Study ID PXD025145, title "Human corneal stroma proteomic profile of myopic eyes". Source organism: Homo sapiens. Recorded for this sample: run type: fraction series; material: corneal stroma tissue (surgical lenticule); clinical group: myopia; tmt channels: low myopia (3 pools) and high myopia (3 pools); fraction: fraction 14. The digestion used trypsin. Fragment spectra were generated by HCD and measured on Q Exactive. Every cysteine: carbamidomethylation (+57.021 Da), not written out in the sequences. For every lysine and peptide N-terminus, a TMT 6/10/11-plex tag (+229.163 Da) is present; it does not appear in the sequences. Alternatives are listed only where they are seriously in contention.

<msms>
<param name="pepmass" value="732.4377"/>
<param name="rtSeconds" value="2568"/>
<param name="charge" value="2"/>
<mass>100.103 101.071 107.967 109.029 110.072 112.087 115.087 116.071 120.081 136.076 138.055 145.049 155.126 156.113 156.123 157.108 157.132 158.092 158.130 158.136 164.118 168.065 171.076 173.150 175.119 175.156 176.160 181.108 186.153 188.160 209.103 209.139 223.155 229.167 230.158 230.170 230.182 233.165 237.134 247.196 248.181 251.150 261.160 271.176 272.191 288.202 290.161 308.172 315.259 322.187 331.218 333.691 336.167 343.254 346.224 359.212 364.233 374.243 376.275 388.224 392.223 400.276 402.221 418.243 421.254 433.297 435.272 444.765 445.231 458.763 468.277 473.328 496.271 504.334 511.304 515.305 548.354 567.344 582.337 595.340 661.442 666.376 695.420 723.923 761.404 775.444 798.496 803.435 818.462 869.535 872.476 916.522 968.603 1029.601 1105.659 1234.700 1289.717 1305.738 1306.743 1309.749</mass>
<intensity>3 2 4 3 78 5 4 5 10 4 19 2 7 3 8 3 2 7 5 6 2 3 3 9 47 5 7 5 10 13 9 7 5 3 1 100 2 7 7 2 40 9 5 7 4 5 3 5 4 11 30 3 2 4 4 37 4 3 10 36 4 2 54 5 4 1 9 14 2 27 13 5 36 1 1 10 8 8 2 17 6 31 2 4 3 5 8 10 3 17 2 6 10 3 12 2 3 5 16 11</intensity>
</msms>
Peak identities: 175.119 (y1); 288.202 (y2); 435.272 (y3); 548.354 (y4); 661.442 (y5); 798.496 (y6); 869.535 (y7); 968.603 (y8); 1105.659 (y9); 359.212 (b1); 496.271 (b2); 595.340 (b3); 666.376 (b4); 803.435 (b5); 402.221 (b5^2); 916.522 (b6); 458.763 (b6^2); 1029.601 (b7); 515.305 (b7^2); 157.108 (y1-H2O); 158.092 (y1-NH3); 271.176 (y2-NH3); 418.243 (y3-NH3); 468.277 (a2); 567.344 (a3); 775.444 (a5); 723.923 (precursor-NH3^2); 181.108 (int AH-CO); 209.103 (int AH); 209.139 (int HV-CO); 223.155 (int HL-CO); 233.165 (int LF-CO); 237.134 (int HV); 251.150 (int HL); 261.160 (int LF); 308.172 (int HVA); 322.187 (int AHL); 364.233 (int HLL); 374.243 (int LLF); 421.254 (int VAHL); 445.231 (int HVAH); 511.304 (int HLLF); 110.072 (imm. H); 112.087 (imm. R-NH3); 120.081 (imm. F); 230.170 (intact tag)
Putative IDs:
  EHVAHLLFLR | confident
Modified residues: only the fixed ones
Formula: C66[13C]4H111N18[15N]O15
Calculated mass: 1462.8612 Da
Precursor mass error: -0.2 ppm
Explained intensity: 66%
Cleavages seen: 9 of 9
Species: Homo sapiens
Residues whose order the peaks leave open: none